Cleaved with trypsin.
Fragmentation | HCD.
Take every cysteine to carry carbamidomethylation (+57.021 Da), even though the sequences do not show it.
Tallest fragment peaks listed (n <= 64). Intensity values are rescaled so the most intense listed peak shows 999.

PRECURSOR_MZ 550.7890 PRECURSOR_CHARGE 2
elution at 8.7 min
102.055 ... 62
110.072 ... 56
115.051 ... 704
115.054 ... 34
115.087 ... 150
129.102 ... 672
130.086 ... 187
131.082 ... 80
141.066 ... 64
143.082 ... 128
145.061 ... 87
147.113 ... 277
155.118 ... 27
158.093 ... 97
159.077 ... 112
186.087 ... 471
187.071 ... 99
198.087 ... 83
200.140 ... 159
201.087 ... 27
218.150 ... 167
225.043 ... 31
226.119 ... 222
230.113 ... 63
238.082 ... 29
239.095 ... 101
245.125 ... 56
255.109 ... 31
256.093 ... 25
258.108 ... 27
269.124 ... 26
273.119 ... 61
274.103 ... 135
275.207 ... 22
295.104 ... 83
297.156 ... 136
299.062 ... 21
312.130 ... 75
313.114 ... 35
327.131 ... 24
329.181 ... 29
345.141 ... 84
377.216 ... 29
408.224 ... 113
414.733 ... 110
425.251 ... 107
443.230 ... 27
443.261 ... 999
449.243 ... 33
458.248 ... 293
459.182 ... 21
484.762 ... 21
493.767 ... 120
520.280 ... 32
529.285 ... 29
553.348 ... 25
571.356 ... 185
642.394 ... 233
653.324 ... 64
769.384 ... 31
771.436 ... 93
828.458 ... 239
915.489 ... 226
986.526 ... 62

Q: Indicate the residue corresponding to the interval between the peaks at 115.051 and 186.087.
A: Spacing 71.036 -> alanine (A), residue mass 71.037.

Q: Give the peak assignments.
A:
- 147.113: y1+
- 218.150: y2+
- 443.261: y4+
- 571.356: y5+
- 642.394: y6+
- 771.436: y7+
- 828.458: y8+
- 414.733: y8++
- 915.489: y9+
- 458.248: y9++
- 986.526: y10+
- 493.767: y10++
- 115.051: b1+
- 186.087: b2+
- 273.119: b3+
- 459.182: b5+
- 129.102: y1-H2O+
- 130.086: y1-NH3+
- 200.140: y2-H2O+
- 329.181: y3-NH3+
- 425.251: y4-H2O+
- 377.216: y7-H2O++
- 449.243: y9-H2O++
- 484.762: y10-H2O++
- 255.109: b3-H2O+
- 312.130: b4-H2O+
- 158.093: a2+
- 245.125: a3+
- 131.082: internal AS-CO
- 141.066: internal AS-H2O
- 145.061: internal SG
- 159.077: internal AS
- 187.071: internal GE
- 201.087: internal EA
- 226.119: internal PQ
- 256.093: internal SGE-H2O
- 258.108: internal GEA
- 274.103: internal SGE
- 297.156: internal PQA
- 345.141: internal ASGE
- 102.055: immonium E

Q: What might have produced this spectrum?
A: [Carbamyl]-AASGEAKPQAK 90%

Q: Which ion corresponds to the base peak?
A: The signal at m/z 443.261 is annotated y4+: the last 4 residues (PQAK), charge 1+.

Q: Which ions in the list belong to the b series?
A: b1, b2, b3 and b5.

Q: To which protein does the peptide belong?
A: Histone H1.2 (H1-2, P15864), residues 111 to 121.